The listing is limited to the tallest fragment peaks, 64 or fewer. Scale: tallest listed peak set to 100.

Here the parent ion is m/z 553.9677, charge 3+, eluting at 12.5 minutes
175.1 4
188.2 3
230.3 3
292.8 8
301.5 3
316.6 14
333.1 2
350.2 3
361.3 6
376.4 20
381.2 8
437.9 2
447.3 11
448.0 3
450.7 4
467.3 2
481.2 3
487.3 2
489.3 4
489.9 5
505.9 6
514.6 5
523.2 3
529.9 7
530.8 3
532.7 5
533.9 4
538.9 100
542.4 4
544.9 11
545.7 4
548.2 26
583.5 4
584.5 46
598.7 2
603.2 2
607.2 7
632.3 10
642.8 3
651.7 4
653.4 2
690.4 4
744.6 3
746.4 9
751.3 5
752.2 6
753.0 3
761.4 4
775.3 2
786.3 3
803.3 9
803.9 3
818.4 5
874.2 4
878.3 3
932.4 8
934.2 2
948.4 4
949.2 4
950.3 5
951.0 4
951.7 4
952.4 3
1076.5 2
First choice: (tmt)-RMDEISDHAK(tmt), 0.99
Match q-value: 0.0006
Observed mass: 1658.881 Da
Fragment assignments: y1+ 376.4 | y2+ 447.3 | y3+ 584.5 | y5+ 786.3 | b3+ 632.3 | b3++ 316.6 | b4+ 761.4 | b5++ 437.9 | b7+ 1076.5 | b7++ 538.9 | b9++ 642.8 | a2+ 489.3 | precursor-H2O+++ 548.2

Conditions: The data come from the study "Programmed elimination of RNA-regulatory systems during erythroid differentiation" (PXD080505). Organisms in this study: Homo sapiens and Mus musculus. The study asks how the CTLH (GID) ubiquitin ligase complex, directed by YPEL5, eliminates RNA-regulatory proteins during late erythropoiesis. These runs are the 12 basic reversed-phase fractions of one TMT-multiplexed proteomics experiment on sorted blood reticulocytes, apparently comparing mice deficient in UBE2H or MAEA (CTLH pathway components) with controls. Sorted reticulocytes lysed in urea, reduced/alkylated, chloroform-methanol precipitated, Trypsin/LysC digested, TMT labeled, pooled, basic pH reversed-phase fractionated (12 fractions), nanoLC on Accucore C18, Orbitrap Lumos/Ascend with FAIMS in SPS-MS3 mode. Recorded for this sample: material: sorted blood reticulocytes; method: TMT multiplexed, SPS-MS3 with FAIMS; fraction: BPRP fraction 12. Proteins were subjected to digestion with trypsin. The experiment used CID for fragmentation. Fragments were measured at unit resolution, so match them within 0.5 m/z.